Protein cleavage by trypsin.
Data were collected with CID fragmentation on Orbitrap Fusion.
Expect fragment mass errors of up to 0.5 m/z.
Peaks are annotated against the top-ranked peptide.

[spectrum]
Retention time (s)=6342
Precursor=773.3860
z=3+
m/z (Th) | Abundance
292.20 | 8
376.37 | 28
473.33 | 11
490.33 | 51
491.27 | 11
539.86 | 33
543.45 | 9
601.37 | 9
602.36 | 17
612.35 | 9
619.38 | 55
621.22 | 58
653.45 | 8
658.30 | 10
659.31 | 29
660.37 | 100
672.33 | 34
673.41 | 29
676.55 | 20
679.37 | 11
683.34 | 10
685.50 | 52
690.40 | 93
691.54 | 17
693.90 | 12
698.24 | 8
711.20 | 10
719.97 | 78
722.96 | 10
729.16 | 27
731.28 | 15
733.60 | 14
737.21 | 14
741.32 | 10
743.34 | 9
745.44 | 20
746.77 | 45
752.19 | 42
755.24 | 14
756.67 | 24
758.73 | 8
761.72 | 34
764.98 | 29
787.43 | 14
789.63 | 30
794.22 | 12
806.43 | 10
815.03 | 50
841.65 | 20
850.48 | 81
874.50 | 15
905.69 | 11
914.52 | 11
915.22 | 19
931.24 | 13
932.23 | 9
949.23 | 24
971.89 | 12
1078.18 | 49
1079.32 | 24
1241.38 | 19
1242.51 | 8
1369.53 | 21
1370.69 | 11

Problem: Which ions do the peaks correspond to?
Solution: 690.40 is y4, 850.48 is b13^2+, 621.22 is b9^2+ or y8^2+, 619.38 is y3, 685.50 is b10^2+, 490.33 is y2, 815.03 is b12^2+, 672.33 is b4, 539.86 is b8^2+, 789.63 is y5, 376.37 is y1, 1369.53 is b10, 676.55 is b10-H2O^2+, 915.22 is b14^2+, 691.54 is y4 isotope, 602.36 is y3-NH3, 874.50 is b6, 787.43 is b5, 971.89 is b15^2+, 491.27 is y2 isotope, 1370.69 is b10 isotope, 473.33 is y2-NH3, 722.96 is y10^2+, 543.45 is b3, 601.37 is y3-H2O

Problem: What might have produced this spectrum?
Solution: (tmt)-LSLEDSGM(ox)YQC(cam)VAENK(tmt) [firm, 99%]

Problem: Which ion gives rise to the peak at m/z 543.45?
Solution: Peak m/z 543.45 -> b3: the first 3 residues (LSL), charge 1+.

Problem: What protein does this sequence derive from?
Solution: Contactin-2 (CNTN2, Q02246), residues 385 to 400.

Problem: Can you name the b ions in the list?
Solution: b3, b4, b5, b6, b8, b10, b12, b13, b14 and b15.

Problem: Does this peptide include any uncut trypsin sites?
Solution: Missed cleavages: none.